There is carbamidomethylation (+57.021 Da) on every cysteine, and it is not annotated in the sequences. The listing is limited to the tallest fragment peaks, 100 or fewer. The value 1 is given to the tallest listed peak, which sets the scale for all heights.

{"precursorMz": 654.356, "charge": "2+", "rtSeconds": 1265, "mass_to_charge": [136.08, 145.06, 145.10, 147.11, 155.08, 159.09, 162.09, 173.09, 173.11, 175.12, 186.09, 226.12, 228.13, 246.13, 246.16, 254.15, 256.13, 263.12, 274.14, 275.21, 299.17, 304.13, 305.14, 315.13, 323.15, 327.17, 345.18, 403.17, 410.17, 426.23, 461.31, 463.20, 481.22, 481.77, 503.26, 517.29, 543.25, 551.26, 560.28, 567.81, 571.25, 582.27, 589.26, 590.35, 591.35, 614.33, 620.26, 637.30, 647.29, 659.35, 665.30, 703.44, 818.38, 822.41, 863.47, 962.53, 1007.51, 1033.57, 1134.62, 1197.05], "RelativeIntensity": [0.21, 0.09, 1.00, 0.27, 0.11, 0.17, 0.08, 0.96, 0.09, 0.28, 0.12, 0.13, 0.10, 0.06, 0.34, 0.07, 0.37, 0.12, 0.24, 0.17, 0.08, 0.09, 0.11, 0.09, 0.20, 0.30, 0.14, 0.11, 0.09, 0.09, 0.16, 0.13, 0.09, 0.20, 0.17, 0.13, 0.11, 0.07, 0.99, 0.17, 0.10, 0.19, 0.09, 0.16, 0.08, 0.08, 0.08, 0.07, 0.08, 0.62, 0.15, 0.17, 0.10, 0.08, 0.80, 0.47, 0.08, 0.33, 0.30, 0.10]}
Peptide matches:
1. TATAVCLESVKK at M+1 (prob. 0.99)
PTMs: only the fixed ones
Chemical formula: C55H99N15O19S
Precursor neutral mass: 1306.697 Da (M+1 peak)
Explained peaks:
145.10 → a(2)
147.11 → y(1)
155.08 → b(2)-H2O
173.09 → b(2)
256.13 → b(3)-H2O
274.14 → b(3)
275.21 → y(2)
327.17 → b(4)-H2O
345.18 → b(4)
403.17 → CLE internal
426.23 → b(5)-H2O
461.31 → y(4)
481.77 → y(8)++
517.29 → y(9)++
567.81 → y(10)++
590.35 → y(5)
703.44 → y(6)
863.47 → y(7)
962.53 → y(8)
1033.57 → y(9)
1134.62 → y(10)

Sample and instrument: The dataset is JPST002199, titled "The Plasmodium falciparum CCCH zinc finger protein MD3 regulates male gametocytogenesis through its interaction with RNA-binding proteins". The sample: organism: Plasmodium falciparum. Peptides were produced with trypsin as the protease. Fragmentation was done with HCD.